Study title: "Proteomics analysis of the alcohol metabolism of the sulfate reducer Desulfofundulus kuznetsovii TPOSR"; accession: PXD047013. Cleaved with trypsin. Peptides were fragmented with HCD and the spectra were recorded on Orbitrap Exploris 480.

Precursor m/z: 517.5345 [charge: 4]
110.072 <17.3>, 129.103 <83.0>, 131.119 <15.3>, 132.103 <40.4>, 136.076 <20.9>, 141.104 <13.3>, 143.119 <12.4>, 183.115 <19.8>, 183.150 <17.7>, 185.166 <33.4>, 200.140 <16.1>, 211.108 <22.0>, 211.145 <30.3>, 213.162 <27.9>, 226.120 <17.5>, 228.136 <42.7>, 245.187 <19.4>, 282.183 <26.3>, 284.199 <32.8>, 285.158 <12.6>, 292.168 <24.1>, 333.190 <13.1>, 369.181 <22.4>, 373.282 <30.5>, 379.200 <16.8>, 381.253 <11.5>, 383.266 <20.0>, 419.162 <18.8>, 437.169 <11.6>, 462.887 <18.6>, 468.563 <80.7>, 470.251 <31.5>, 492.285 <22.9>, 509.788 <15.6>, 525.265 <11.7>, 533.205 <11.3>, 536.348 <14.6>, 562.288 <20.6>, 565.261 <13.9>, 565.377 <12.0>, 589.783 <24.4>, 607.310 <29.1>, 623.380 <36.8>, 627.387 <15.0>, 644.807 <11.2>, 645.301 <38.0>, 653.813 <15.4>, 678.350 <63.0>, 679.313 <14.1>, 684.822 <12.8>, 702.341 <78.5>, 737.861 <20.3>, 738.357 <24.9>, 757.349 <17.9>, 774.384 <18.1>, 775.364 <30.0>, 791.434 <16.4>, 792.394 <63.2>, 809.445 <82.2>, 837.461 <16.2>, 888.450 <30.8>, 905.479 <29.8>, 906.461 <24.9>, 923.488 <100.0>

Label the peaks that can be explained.
110.072 is H immonium, 185.166 is a2, 213.162 is b2, 282.183 is PLA internal, 284.199 is b3, 333.190 is y3, 381.253 is LAVP internal, 383.266 is b4, 468.563 is y12+++, 470.251 is y4, 525.265 is y9++, 562.288 is y15+++, 589.783 is y10++, 607.310 is y5, 644.807 is y11-H2O++, 645.301 is y11-NH3++, 653.813 is y11++, 702.341 is y12++, 737.861 is y13++, 738.357 is y13++ 13C, 791.434 is y7

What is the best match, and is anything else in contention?
VLAVPLAPQEEEALHHSAR, probability 0.98

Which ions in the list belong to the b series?
b2, b3 and b4.

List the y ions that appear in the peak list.
y3, y4, y5, y7, y9, y10, y11, y12, y13 and y15.

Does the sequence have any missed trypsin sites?
There are none.